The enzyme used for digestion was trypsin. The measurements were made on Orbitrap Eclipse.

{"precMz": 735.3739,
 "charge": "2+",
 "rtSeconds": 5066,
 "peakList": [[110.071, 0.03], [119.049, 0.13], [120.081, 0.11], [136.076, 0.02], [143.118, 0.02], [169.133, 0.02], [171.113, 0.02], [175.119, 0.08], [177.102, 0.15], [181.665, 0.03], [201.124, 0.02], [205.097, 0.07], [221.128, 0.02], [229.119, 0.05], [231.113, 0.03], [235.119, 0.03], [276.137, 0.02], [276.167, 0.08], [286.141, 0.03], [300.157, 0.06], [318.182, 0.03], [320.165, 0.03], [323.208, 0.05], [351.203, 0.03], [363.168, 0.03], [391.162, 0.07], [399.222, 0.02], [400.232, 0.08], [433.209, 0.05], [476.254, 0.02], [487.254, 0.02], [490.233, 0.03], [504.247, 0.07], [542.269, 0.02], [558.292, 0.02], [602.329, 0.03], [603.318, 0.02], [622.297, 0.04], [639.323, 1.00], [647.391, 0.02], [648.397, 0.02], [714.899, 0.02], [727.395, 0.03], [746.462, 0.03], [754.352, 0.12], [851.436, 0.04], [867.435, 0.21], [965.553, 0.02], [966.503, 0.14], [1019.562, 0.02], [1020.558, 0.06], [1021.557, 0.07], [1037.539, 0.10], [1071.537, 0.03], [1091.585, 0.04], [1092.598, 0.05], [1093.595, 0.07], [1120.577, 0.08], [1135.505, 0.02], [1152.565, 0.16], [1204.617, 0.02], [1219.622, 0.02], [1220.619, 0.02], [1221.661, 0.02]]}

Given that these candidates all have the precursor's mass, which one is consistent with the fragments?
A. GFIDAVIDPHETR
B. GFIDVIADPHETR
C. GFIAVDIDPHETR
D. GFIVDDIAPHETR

Answer: A
Count the b and y ions that match: 14 for A, 10 for B, 10 for C and 7 for D.

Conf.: confident
Fragment annotation:
639.32  y5
867.44  y7
1152.57  y10
177.10  a2
966.50  y8
754.35  y6
120.08  imm(F)
1037.54  y9
175.12  y1
276.17  y2
205.10  b2
504.25  b5
300.16  internal-IDA
229.12  internal-ID
433.21  b4
622.30  y5-NH3
235.12  internal-PH
318.18  b3
286.14  internal-DAV
110.07  imm(H)
201.12  internal-ID-CO
399.22  internal-IDAV
476.25  a5
542.27  y4
143.12  internal-AV-CO
603.32  b6
171.11  internal-AV